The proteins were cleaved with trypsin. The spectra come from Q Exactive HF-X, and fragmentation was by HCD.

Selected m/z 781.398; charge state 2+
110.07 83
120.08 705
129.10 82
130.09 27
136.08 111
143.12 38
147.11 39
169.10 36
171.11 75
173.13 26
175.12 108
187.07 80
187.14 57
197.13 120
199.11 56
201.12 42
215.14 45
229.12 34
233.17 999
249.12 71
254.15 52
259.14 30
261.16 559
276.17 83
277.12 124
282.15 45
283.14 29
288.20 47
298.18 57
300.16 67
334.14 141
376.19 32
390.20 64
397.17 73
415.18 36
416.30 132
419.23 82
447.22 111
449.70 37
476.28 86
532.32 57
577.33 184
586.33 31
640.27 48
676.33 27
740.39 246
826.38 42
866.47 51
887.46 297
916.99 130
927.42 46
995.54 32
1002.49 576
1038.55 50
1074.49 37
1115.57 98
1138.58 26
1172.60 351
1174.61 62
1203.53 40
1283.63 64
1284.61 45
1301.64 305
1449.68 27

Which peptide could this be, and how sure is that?
LFEGIDFYTSITR
Chance of being right: 99%

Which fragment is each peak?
[(120.08, "F immonium"), (136.08, "Y immonium"), (143.12, "GI-CO internal"), (171.11, "GI internal"), (173.13, "SI-CO internal"), (175.12, "y1"), (187.07, "EG internal"), (187.14, "IT-CO internal"), (197.13, "IT-H2O internal"), (201.12, "SI internal"), (215.14, "IT internal"), (229.12, "ID internal"), (233.17, "a2"), (249.12, "FE-CO internal"), (259.14, "y2-NH3"), (261.16, "b2"), (276.17, "y2"), (277.12, "FE internal"), (282.15, "EGI-H2O internal"), (300.16, "EGI internal"), (334.14, "FEG internal"), (376.19, "IDF internal"), (390.20, "b3"), (415.18, "EGID internal"), (419.23, "a4"), (447.22, "b4"), (476.28, "y4"), (577.33, "y5"), (740.39, "y6"), (887.46, "y7"), (1002.49, "y8"), (1115.57, "y9"), (1172.60, "y10"), (1283.63, "y11-H2O"), (1284.61, "y11-NH3"), (1301.64, "y11")]

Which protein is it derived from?
Heat shock 70 kDa protein 1A (HSPA1A, P0DMV8), residues 287 to 299.